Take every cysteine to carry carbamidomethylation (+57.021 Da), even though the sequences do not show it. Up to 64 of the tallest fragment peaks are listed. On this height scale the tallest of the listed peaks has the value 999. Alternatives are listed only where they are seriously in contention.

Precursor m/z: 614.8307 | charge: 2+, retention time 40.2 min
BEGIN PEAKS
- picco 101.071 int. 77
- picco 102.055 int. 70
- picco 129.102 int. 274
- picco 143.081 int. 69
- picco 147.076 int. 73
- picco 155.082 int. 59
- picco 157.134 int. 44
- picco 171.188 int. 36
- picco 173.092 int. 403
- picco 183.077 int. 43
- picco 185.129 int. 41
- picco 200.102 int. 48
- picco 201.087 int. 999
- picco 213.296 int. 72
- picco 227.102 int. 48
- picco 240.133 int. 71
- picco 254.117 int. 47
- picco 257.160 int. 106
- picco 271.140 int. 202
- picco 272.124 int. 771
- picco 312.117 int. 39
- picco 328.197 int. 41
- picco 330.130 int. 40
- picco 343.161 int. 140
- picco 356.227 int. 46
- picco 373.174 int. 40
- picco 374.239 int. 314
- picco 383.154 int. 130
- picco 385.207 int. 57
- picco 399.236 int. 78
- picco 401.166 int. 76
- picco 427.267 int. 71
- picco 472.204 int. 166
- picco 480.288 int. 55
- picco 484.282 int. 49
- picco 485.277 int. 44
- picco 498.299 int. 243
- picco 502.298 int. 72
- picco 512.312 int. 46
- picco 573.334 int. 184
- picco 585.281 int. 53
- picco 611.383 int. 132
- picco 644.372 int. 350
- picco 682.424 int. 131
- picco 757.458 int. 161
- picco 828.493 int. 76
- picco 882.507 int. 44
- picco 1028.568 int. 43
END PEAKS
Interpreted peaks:
ion	m/z
y2 +GA	147.076
y4 +KV	374.239
y5 +Q	502.298
y6 +A	573.334
y7 +A	644.372
y8 +I	757.458
y9 +A	828.493
y11 +AE	1028.568
b2 +AE	201.087
b3 +A	272.124
b4 +E	401.166
b5 +A	472.204
b6 +I	585.281
y4-H2O	356.227
b2-H2O	183.077
b4-H2O	383.154
a2	173.092
a4	373.174
int(AA)	143.081
int(AI-CO)	157.134
int(AI)	185.129
int(AQ)	200.102
int(QK)	257.160
int(AAQ)	271.140
int(EAE-H2O)	312.117
int(AQK)	328.197
int(EAE)	330.130
int(AEAI)	385.207
int(AAQK)	399.236
int(AQKV)	427.267
immonium Q	101.071
immonium E	102.055
Best hit: AEAEAIAAQKVGA [99%]
Chemical formula: C52H89N15O19
Calculated mass: 1227.6459 Da
Mass error: +0.8 ppm
Intensity explained: 77%
Bond coverage: 9 of 12
Protein match: Small ribosomal subunit protein uS5 (rpsE, A0A4Y4B1K9)
Location: 221-233
Neutral mass: 1227.647 Da

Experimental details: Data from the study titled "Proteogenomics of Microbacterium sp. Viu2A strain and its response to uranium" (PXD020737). The specimen is from Microbacterium sp. Experimental condition: strain: Viu2A. The enzyme used for digestion was trypsin. Instrument used: Q Exactive HF.